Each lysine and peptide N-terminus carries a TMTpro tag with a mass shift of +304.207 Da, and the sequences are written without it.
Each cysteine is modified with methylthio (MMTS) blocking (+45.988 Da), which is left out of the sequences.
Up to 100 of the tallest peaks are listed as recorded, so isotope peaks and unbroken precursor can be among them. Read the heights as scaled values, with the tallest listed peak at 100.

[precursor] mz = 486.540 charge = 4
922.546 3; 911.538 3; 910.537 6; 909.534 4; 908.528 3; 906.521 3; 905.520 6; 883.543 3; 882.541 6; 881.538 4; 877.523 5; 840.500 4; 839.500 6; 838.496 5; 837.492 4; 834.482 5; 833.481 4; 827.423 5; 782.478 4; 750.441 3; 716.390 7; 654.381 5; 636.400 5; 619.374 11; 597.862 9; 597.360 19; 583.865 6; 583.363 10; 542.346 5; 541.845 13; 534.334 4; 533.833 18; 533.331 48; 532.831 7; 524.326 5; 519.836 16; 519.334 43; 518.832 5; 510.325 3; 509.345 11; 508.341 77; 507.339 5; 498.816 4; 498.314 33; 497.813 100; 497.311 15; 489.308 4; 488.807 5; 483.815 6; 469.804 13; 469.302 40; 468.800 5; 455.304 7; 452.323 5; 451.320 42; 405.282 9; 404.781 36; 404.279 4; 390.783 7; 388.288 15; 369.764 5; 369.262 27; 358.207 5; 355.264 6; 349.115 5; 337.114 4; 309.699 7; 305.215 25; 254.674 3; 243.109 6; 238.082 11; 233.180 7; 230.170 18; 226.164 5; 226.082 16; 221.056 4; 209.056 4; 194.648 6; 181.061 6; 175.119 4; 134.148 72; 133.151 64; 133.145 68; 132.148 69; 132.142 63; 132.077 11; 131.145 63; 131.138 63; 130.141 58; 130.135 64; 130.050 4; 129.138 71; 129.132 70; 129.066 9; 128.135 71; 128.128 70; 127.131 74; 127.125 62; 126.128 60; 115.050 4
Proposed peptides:
1) KAEGAQNQGK: 99%
PTMs: only the fixed ones | Molecular formula: C65[13C]21H146N18[15N]6O25 | Calculated mass: 1942.1418 Da | Matched intensity: 81% | Cleavages seen: 9 of 9 | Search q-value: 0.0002 | Source protein: Ribosome-binding protein 1 (RRBP1, Q9P2E9) | Measured neutral mass: 1942.131 Da | Order not shown by the fragments: none
Ions assigned: 126.128 (reporter ion), 127.125 (reporter ion), 127.131 (reporter ion), 128.128 (reporter ion), 128.135 (reporter ion), 129.066 (internal GA), 129.132 (reporter ion), 129.138 (reporter ion), 130.135 (reporter ion), 130.141 (reporter ion), 131.138 (reporter ion), 131.145 (reporter ion), 132.142 (reporter ion), 132.148 (reporter ion), 133.145 (reporter ion), 133.151 (reporter ion), 134.148 (reporter ion), 226.164 (y1(2+)), 243.109 (internal QN), 254.674 (y2(2+)), 305.215 (tag ion), 369.262 (b1(2+)), 369.764 (b1(2+)+i), 404.781 (b2(2+)), 405.282 (b2(2+)+i), 451.320 (y1), 452.323 (y1+i), 469.302 (b3(2+)), 469.804 (b3(2+)+i), 488.807 (b4-18(2+)), 489.308 (b4-18(2+)+i), 497.813 (b4(2+)), 498.314 (b4(2+)+i), 498.816 (b4(2+)+2i), 508.341 (y2), 509.345 (y2+i), 524.326 (b5-18(2+)), 533.331 (b5(2+)), 533.833 (b5(2+)+i), 534.334 (b5(2+)+2i), 597.360 (b6(2+)), 597.862 (b6(2+)+i), 619.374 (y3-17), 636.400 (y3), 654.381 (b7(2+)), 750.441 (y4)

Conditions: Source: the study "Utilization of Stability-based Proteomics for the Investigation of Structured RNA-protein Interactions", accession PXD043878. Taxon: Homo sapiens. Protein digestion was performed with trypsin. Spectra were recorded on Orbitrap Exploris 480 using HCD fragmentation.